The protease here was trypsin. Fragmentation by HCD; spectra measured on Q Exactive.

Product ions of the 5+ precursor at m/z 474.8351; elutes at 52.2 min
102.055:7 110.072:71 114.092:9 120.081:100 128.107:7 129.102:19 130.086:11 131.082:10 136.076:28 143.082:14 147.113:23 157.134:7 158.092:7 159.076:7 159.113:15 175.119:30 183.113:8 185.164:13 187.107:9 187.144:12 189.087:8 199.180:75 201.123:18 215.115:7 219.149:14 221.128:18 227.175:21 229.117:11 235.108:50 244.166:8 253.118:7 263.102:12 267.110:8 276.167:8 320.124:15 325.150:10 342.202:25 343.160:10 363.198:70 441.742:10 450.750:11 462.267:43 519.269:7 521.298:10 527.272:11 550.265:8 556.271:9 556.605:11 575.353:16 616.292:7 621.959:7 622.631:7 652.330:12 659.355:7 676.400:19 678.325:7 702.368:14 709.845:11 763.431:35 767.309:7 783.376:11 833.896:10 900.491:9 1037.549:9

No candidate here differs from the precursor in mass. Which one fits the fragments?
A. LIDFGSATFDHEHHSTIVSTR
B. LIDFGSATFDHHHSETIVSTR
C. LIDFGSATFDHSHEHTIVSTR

Answer: A

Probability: 99%
Assignments:
- 175.119: y1
- 276.167: y2
- 363.198: y3
- 462.267: y4
- 575.353: y5
- 676.400: y6
- 763.431: y7
- 900.491: y8
- 450.750: y8^2
- 1037.549: y9
- 652.330: y11^2
- 709.845: y12^2
- 783.376: y13^2
- 833.896: y14^2
- 556.271: y14^3
- 227.175: b2
- 342.202: b3
- 158.092: y1-17
- 441.742: y8-18^2
- 199.180: a2
- 131.082: internal-SA-28
- 159.076: internal-SA
- 159.113: internal-VS-28
- 187.107: internal-VS
- 189.087: internal-ST
- 201.123: internal-ID-28
- 229.117: internal-ID
- 235.108: internal-DF-28
- 263.102: internal-DF
- 267.110: internal-HE
- 320.124: internal-DFG
- 102.055: Imm-E
- 110.072: Imm-H
- 120.081: Imm-F
- 556.605: y14^3 iso1